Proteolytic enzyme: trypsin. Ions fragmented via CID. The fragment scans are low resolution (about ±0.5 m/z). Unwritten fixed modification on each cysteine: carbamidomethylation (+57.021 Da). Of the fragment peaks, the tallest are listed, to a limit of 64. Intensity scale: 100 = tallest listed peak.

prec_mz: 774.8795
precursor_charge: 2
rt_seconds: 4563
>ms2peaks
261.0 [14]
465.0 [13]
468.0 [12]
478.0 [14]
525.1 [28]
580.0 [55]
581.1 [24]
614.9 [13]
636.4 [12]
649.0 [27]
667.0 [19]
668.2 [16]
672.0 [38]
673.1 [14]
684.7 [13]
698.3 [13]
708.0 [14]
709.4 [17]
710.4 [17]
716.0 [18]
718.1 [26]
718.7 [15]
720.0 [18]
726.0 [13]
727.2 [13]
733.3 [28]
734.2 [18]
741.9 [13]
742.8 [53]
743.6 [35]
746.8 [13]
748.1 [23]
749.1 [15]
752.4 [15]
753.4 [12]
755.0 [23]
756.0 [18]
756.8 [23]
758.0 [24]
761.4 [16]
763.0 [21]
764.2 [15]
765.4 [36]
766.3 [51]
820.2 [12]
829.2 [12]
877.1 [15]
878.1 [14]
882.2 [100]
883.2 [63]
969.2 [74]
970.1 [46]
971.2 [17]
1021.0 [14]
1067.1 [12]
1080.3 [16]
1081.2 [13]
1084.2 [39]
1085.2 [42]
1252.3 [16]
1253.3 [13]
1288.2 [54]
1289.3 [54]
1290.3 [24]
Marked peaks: y8 at 882.2 | y9 at 969.2 | y8 13C at 883.2 | b5 at 580.0 | y12 13C at 1289.3 | y12 at 1288.2 | y9 13C at 970.1 | y10 at 1084.2 | y6 at 672.0 | precursor-H2O++ at 765.4 | y5 at 525.1 | b6-H2O at 649.0 | y13++ at 718.1 | b5 13C at 581.1 | b6 at 667.0 | b8 at 877.1 | y6 13C at 673.1 | b2 at 261.0 | b4 at 465.0
Interpretation: LM(ox)GFDSPIFNALAH
P(correct): 99%
PTMs: oxidation on M2
Molecular formula: C71H105N17O20S
Intensity explained: 47%
Cleavages seen: 7 of 13
Peptide ends: one end was not made by the enzyme
Order taken from the database: G3-F4, P7-I8, N10-H14